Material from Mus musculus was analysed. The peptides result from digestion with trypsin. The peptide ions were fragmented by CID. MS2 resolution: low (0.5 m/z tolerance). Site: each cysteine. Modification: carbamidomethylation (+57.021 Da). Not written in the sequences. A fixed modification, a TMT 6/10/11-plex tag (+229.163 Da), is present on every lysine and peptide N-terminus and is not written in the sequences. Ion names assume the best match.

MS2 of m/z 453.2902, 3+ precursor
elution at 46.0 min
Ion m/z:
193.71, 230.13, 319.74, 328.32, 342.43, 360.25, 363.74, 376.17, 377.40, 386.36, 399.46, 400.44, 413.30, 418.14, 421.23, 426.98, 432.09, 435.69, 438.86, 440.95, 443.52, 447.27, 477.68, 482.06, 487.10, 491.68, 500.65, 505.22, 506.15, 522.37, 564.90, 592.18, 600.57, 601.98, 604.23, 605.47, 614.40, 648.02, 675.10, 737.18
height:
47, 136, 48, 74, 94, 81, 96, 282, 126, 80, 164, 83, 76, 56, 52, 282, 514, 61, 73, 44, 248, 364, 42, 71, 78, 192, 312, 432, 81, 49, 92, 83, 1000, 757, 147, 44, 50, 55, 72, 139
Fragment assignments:
* 193.71 = b1++
* 342.43 = b4++
* 376.17 = y1
* 386.36 = b1
* 447.27 = precursor-H2O+++
* 491.68 = b7++
* 505.22 = y2
* 506.15 = y2 M+1
* 604.23 = y3
Assignment: RLPSAVEK, probability 0.95
Chemical formula: C55[13C]8H110N14[15N]2O16
Theoretical neutral mass: 1356.8495 Da
Intensity explained: 25%
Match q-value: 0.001
Protein: Ankyrin repeat and SOCS box protein 3 (Asb3, Q9WV72)
Observed mass: 1356.849 Da
Stretches of unproven order: L2-S4